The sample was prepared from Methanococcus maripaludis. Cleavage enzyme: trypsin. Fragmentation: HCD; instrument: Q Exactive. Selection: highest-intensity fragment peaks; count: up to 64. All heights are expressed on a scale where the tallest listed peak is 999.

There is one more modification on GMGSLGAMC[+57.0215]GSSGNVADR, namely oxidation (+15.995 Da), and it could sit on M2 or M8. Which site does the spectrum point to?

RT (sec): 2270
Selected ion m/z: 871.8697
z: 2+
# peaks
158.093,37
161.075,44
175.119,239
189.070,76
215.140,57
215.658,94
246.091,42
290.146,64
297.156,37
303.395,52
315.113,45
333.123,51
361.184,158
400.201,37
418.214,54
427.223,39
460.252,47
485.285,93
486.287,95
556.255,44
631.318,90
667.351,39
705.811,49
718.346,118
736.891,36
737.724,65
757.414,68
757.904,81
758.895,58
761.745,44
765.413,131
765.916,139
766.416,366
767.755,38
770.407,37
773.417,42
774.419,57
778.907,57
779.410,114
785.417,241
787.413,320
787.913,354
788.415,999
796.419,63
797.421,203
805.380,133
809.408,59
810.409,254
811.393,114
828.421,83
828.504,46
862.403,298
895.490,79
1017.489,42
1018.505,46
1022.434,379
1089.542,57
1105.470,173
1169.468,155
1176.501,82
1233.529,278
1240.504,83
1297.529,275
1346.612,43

The modification is on M8: GMGSLGAM[+15.9949]C[+57.0215]GSSGNVADR. On the basis of y11 at 1169.468, y12 at 1240.504 and y13 at 1297.529, the site that fits is M8, not M2.

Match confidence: 0.99
Fragment ions: 175.12 y1 +R | 290.15 y2 +D | 361.18 y3 +A | 460.25 y4 +V | 631.32 y6 +GN | 718.35 y7 +S | 805.38 y8 +S | 862.40 y9 +G | 1022.43 y10 +C[+57.0215] | 1169.47 y11 +M[+15.9949] | 1240.50 y12 +A | 1297.53 y13 +G | 705.81 y14^2 +L | 189.07 b2 +GM | 246.09 b3 +G | 333.12 b4 +S | 158.09 y1-17 | 1105.47 y11-64 | 1176.50 y12-64 | 1233.53 y13-64 | 1346.61 y14-64 | 315.11 b4-18 | 556.26 b7-18 | 161.08 a2